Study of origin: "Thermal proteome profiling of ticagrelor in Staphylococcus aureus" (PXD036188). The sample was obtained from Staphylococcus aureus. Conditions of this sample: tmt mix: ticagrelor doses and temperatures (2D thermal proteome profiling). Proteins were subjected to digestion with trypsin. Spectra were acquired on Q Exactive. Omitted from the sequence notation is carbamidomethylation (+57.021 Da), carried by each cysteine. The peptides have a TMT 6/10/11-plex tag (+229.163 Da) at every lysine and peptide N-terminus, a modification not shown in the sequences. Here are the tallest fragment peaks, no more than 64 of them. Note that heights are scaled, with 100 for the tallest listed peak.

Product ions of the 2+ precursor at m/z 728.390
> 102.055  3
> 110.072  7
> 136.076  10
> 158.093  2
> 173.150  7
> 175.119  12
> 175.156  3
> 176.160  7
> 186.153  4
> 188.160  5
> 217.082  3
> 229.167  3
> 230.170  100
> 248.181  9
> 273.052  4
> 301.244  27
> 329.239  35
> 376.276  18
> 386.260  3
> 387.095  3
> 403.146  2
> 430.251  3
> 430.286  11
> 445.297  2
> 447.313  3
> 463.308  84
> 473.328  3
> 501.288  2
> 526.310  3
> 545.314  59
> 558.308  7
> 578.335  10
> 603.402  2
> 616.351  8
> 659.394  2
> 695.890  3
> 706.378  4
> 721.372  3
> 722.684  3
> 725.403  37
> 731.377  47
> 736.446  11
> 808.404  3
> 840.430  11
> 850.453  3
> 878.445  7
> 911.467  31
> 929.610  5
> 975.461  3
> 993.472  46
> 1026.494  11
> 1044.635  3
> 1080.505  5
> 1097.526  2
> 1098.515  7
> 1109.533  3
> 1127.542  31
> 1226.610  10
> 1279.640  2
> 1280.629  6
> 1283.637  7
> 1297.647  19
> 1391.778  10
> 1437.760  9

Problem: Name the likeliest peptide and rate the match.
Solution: VTDADFDSK (confidence 99%)

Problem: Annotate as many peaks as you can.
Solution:
217.082,internal TD
230.170,whole tag
301.244,a1
329.239,b1
376.276,y1
403.146,internal TDAD
430.286,b2
445.297,y2-H2O
463.308,y2
545.314,b3
578.335,y3
616.351,b4
725.403,y4
731.377,b5
840.430,y5
850.453,a6
878.445,b6
911.467,y6
975.461,b7-H2O
993.472,b7
1026.494,y7
1080.505,b8
1109.533,y8-H2O
1127.542,y8

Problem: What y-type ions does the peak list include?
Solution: y1, y2, y3, y4, y5, y6, y7 and y8.